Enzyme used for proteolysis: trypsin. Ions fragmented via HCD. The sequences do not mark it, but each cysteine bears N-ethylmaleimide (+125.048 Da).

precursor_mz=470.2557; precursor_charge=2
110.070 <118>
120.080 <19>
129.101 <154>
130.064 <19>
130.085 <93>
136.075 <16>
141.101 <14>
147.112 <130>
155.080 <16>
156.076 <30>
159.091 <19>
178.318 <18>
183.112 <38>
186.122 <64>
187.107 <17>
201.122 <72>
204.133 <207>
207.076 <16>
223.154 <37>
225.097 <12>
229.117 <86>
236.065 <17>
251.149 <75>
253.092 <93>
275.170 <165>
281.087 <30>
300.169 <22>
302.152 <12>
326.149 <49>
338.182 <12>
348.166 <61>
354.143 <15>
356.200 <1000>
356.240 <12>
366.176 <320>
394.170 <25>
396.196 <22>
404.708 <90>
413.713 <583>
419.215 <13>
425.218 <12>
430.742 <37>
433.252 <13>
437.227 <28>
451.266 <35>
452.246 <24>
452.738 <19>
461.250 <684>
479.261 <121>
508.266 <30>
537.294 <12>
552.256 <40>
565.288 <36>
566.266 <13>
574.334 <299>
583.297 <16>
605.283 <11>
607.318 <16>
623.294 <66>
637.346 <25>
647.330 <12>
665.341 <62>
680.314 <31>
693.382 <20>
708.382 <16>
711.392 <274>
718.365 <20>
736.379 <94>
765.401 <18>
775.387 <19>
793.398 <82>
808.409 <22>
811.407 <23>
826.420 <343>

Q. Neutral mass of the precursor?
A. 938.497 Da, obtained as 2 × (m/z − 1.00728).

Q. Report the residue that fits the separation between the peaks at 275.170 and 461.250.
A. Observed 186.080, residue mass 186.079, matched to tryptophan (W).

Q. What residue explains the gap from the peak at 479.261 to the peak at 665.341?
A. The step is 186.080; tryptophan (W) has residue mass 186.079 and matches it.

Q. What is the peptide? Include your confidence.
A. IDHLWAGK
Chance of being right: 99%

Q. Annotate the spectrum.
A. 110.070 (H immonium), 129.101 (y1-H2O), 130.085 (y1-NH3), 147.112 (y1), 159.091 (W immonium), 186.122 (y2-H2O), 187.107 (y2-NH3), 201.122 (a2), 204.133 (y2), 223.154 (int. HL-CO), 225.097 (int. DH-CO), 229.117 (b2), 251.149 (int. HL), 253.092 (int. DH), 275.170 (y3), 300.169 (int. LW), 338.182 (a3), 348.166 (b3-H2O), 356.200 (y6^2), 366.176 (b3), 404.708 (y7-H2O^2), 413.713 (y7^2), 437.227 (int. HLW), 451.266 (a4), 461.250 (y4), 479.261 (b4), 508.266 (int. HLWA), 552.256 (int. DHLW), 574.334 (y5), 637.346 (a5), 647.330 (b5-H2O), 665.341 (b5), 708.382 (a6), 711.392 (y6), 718.365 (b6-H2O), 736.379 (b6), 765.401 (a7), 775.387 (b7-H2O), 793.398 (b7), 808.409 (y7-H2O), 826.420 (y7)

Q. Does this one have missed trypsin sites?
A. No missed cleavages.